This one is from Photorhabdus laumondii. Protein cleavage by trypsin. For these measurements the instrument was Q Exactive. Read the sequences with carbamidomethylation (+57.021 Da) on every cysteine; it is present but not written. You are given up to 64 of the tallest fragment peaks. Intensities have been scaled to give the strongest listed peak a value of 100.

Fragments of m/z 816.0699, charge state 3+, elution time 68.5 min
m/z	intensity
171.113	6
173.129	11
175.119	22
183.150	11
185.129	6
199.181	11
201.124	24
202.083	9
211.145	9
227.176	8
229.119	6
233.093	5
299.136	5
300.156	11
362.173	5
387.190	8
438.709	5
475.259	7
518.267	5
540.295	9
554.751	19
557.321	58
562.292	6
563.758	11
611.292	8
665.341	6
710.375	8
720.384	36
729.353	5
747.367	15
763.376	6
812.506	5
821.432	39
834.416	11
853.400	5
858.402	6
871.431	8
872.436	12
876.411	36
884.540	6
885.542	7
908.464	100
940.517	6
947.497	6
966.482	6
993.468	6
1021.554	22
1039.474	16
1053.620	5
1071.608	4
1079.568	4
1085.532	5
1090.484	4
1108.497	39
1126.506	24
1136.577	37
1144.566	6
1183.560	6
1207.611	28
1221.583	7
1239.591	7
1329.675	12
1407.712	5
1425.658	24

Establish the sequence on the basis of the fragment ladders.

Precursor neutral mass is 2445.188 Da (m/z 816.0699, charge state 3+).

y series | from C-terminus | start H2O + H+ (19.018):
y1 175.119: +156.101 = R
y ion 557.321: +382.202 = residues left unassigned
y ion 720.384: +163.063 = Y
y ion 821.432: +101.048 = T
y ion 908.464: +87.032 = S
y ion 1021.554: +113.090 = L/I
y ion 1136.577: +115.023 = D
y ion 1207.611: +71.034 = A
The whole peptide (MH+) lies 1238.58 above the last y ion, matching residues left unassigned

We read the b series from the N-terminus, starting from a proton (1.007):
b ion 362.173: +361.166 = residues left unassigned
b ion 475.259: +113.086 = L/I
b ion 562.292: +87.033 = S
b ion 747.367: +185.075 = a gap that could be A + N, or G + Q
b ion 876.411: +129.044 = E
b ion 1039.474: +163.063 = Y
b ion 1126.506: +87.032 = S
b ion 1239.591: +113.085 = L/I
b ion 1425.658: +186.067 = a gap that could be W, or A + D, or E + G

From these steps alone: [361.166 Da]LS[185.075 Da]EYSLADLSTY[382.202 Da]R. Read L as L or I.

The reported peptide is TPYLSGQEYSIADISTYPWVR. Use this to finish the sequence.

361.166 = TPY (calculated 361.164)
185.075 = GQ (calculated 185.080)
382.202 = PWV (calculated 382.200)
Whole peptide: calculated 2445.185 Da, measured 2445.188.

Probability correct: 98%
Fragment assignments: y1 +R (175.119), y4 +PWV (557.321), y5 +Y (720.384), y6 +T (821.432), y7 +S (908.464), y8 +I (1021.554), y9 +D (1136.577), y10 +A (1207.611), b3 +TPY (362.173), b4 +L (475.259), b5 +S (562.292), b7 +GQ (747.367), b8 +E (876.411), b9 +Y (1039.474), b10 +S (1126.506), b11 +I (1239.591), b13 +AD (1425.658), y4-NH3 (540.295), b7-H2O (729.353), b8-H2O (858.402), b10-H2O (1108.497), b11-H2O (1221.583), a2 (171.113), int(LS-CO) (173.129), int(IA) (185.129), int(LS) (201.124), int(DI) (229.119), int(IAD) (300.156), int(SIAD) (387.190), int(PYLSG) (518.267)